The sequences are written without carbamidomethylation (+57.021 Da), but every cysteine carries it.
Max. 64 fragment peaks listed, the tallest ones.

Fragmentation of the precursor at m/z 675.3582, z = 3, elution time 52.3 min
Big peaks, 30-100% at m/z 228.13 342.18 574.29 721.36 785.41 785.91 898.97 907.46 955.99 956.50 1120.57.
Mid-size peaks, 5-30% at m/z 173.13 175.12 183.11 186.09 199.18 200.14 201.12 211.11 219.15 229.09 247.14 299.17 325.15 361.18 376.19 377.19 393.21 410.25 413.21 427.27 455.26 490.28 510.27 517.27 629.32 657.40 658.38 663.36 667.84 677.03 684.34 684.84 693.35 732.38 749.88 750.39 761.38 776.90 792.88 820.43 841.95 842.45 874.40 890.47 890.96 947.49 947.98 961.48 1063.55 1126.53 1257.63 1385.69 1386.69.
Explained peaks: y1 +R 175.12; y3 +GE 361.18; y5 +GV 517.27; y6 +G 574.29; y7 +F 721.36; y8 +V 820.43; y9 +S 907.46; y11 +GV 1063.55; y12 +G 1120.57; y13 +H 1257.63; y13^2+ 629.32; y14 +Q 1385.69; y14^2+ 693.35; y15^2+ +I 749.88; y16^2+ +A 785.41; y17^2+ +I 841.95; y18^2+ +N 898.97; y19^2+ +N 955.99; b2 +IN 228.13; b3 +N 342.18; b4 +I 455.26; y14-18^2+ 684.34; y14-17^2+ 684.84; y16-17^2+ 776.90; y19-17^2+ 947.49; b2-17 211.11; b3-17 325.15; a2 200.14; a4 427.27; int(VF-28) 219.15; int(NN) 229.09; int(VF) 247.14; int(NIA) 299.17; int(NNIA) 413.21; y15^2+ iso1 750.39; y16^2+ iso1 785.91; y17^2+ iso1 842.45; y19-17^2+ iso1 947.98; y19^2+ iso1 956.50; y14 iso1 1386.69
Match: INNIAIQHGGVSVFGGVGER (prob. 0.99)
Elemental formula: C88H142N28O27 | Calculated mass: 2023.0599 Da | Explained intensity: 81% | Protein match: ATP synthase subunit beta (atpD, P26527) | Residues: 176-195 | Observed mass: 2023.053 Da | Cleavage: one end was not made by the enzyme | Stretches of unproven order: G10-V11, G16-V17, G18-E19

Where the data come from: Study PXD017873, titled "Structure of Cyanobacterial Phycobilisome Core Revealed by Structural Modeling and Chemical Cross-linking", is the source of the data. Sample origin: Synechocystis sp. PCC 6803 substr. GT-S. The sample: treatment: BS3 chemical cross-linking. Digestion protease: trypsin. Mass spectrometer: Q Exactive HF.